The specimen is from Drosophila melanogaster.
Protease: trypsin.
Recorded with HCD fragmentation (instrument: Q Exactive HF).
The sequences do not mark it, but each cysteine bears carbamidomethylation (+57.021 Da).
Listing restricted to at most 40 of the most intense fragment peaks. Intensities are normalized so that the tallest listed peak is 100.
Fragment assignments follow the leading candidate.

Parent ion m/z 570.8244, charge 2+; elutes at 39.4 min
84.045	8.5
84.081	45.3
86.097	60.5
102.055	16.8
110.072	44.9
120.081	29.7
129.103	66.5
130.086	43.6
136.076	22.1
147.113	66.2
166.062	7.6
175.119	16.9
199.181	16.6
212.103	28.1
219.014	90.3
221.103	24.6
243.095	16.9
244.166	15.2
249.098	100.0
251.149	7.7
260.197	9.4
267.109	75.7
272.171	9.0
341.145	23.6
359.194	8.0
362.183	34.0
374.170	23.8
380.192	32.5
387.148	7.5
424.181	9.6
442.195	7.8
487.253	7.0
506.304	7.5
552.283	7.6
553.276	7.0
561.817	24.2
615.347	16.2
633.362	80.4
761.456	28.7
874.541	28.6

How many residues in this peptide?
It has 9 residues.

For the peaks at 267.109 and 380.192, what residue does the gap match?
A gap of 113.083 fits leucine or isoleucine (L/I), residue mass 113.084.

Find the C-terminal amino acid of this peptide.
Lysine, symbol K.

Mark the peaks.
y1 +K = 147.113; y2 +L = 260.197; y5 +PEF = 633.362; y6 +K = 761.456; y7 +L = 874.541; y8++ +H = 506.304; b2 +EH = 267.109; b3 +L = 380.192; y1-H2O = 129.103; y1-NH3 = 130.086; y5-H2O = 615.347; b2-H2O = 249.098; b3-H2O = 362.183; a1 = 102.055; p-H2O++ = 561.817; internal-HL = 251.149; internal-PEF = 374.170; internal-PEFL = 487.253; immonium E-H2O = 84.045; immonium K-NH3 = 84.081; immonium L/I = 86.097; immonium H = 110.072; immonium F = 120.081

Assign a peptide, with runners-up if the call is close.
* EHLKPEFLK | 0.99

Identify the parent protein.
Glutathione S-transferase D1 (GstD1, P20432), residues 38 to 46; number of other genes with the same peptide: 2.

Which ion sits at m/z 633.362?
m/z 633.362 corresponds to y5, i.e. the last 5 residues (PEFLK), charge 1+.